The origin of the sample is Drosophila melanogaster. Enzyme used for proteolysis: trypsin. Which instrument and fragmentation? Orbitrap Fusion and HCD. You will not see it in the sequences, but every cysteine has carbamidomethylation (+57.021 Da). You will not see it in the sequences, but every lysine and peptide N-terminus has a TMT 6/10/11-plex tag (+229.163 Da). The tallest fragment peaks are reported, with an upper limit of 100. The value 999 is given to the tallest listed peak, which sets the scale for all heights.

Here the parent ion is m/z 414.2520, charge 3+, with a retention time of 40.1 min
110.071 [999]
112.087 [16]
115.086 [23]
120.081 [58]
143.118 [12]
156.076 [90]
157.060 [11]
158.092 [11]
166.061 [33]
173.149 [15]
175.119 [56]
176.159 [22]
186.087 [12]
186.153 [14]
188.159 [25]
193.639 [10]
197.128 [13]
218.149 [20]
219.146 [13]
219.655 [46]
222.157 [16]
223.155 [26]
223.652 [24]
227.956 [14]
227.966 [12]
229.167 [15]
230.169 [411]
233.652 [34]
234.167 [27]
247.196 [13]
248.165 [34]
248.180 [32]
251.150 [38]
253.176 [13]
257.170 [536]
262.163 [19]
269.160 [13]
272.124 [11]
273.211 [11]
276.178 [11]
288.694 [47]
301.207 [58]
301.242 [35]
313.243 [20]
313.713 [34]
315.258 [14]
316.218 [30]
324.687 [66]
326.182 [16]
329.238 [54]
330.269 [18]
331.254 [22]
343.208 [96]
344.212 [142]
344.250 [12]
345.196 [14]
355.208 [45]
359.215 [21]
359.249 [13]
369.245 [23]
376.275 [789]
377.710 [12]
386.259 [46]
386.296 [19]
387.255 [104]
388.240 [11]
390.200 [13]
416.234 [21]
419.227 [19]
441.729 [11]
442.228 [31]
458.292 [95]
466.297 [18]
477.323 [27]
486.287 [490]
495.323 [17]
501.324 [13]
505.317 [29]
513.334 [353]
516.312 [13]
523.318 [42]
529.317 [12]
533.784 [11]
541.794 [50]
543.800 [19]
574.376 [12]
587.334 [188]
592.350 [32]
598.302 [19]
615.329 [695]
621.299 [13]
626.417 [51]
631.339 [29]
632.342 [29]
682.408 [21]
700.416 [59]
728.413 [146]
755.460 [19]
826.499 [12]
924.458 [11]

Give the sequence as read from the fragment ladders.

For the precursor at m/z 414.2520 in charge state 3+, the neutral mass is 1239.734 Da.

y ladder, starting at 19.018 for water plus a proton, read from the C-terminus:
y1 376.275: +357.257 = K(+229.16)
y2 513.334: +137.059 = H
y3 626.417: +113.083 = L/I
y4 755.460: +129.043 = E
y5 826.499: +71.039 = A
Delta (MH+ - last y): 414.24 = a gap that may be A + N, or G + Q, after taking off the terminal +229.16 (this step gives no order)

b ladder, starting at 1.007 for a proton, read from the N-terminus:
b1 344.212: +343.205 = N with the terminal +229.16
b3 486.287: +142.075 = a mass that would fit A + A
b4 615.329: +129.042 = E
b5 728.413: +113.084 = L/I
Step from the final b ion to the whole peptide (MH+ - H2O): 494.32 = a gap that may be H + K(+229.16) (this step gives no order)

Given the precursor mass, the b ion at 344.212 and the y ion at 826.499 break bonds that are 71.04 apart: A

NAAELHK matches; calculated mass 1239.734 Da. These steps cannot tell L from I.

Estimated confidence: 0.99
Peak annotations:
110.071 → imm. H
223.155 → internal LH-CO
230.169 → tag ion
251.150 → internal LH
257.170 → y2++
272.124 → internal AAE
313.713 → y3++
316.218 → a1
344.212 → b1
359.249 → y1-NH3
376.275 → y1
387.255 → a2
458.292 → a3
486.287 → b3
495.323 → y2-H2O
513.334 → y2
587.334 → a4
598.302 → b4-NH3
615.329 → b4
626.417 → y3
700.416 → a5
728.413 → b5
755.460 → y4
826.499 → y5